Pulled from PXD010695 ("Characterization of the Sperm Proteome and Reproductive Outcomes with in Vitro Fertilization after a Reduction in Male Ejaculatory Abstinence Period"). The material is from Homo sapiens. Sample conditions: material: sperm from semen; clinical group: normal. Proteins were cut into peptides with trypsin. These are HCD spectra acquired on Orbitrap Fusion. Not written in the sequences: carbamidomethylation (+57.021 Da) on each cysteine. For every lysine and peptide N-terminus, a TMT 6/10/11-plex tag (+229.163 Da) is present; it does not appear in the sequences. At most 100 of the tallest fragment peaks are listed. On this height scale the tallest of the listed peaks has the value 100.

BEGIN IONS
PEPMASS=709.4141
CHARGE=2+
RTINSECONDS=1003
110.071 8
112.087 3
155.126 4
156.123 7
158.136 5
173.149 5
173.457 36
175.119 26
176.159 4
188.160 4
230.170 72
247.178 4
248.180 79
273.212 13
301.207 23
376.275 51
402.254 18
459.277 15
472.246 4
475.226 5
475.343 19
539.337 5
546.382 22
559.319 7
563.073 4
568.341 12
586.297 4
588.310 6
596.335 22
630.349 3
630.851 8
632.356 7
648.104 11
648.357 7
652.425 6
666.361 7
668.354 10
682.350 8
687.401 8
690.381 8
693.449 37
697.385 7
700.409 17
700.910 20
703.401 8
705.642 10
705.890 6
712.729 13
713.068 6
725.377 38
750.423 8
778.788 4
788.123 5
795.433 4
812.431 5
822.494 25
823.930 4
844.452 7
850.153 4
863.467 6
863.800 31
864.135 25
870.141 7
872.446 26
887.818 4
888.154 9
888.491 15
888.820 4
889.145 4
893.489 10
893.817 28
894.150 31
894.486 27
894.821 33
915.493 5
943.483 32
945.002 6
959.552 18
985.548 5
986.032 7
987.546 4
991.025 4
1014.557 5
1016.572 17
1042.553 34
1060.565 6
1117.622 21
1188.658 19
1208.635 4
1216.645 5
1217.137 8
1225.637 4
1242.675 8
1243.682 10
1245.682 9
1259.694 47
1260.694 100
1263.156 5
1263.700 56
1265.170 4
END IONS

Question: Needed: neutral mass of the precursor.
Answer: The expression (m/z − 1.00728) × 2 evaluates to 1416.814 Da.

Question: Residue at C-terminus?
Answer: K, that is, lysine.

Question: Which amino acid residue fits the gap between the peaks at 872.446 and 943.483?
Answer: Gap of 71.037 observed, consistent with residue mass 71.037 for alanine (A).

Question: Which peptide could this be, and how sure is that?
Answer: ATGHEFAVK (near certain)

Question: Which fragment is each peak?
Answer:
y1: 376.28
y2: 475.34
y3: 546.38
y4: 693.45
y5: 822.49
y6: 959.55
y7: 1016.57
y8: 1117.62
y8 2+: 559.32
b1: 301.21
b2: 402.25
b3: 459.28
b4: 596.34
b5: 725.38
b6: 872.45
b7: 943.48
b7 2+: 472.25
b8: 1042.55
a1: 273.21
a4: 568.34
a5: 697.39
a6: 844.45
a7: 915.49
a8: 1014.56
precursor-H2O 2+: 700.41
immonium H: 110.07
tag ion: 230.17
precursor-H2O 2+ iso1: 700.91

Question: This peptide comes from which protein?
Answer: Phosphorylase b kinase gamma catalytic chain, liver/testis isoform (PHKG2, P15735), residues 45 to 53.

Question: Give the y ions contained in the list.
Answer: y1, y2, y3, y4, y5, y6, y7 and y8.

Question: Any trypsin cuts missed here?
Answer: It has none.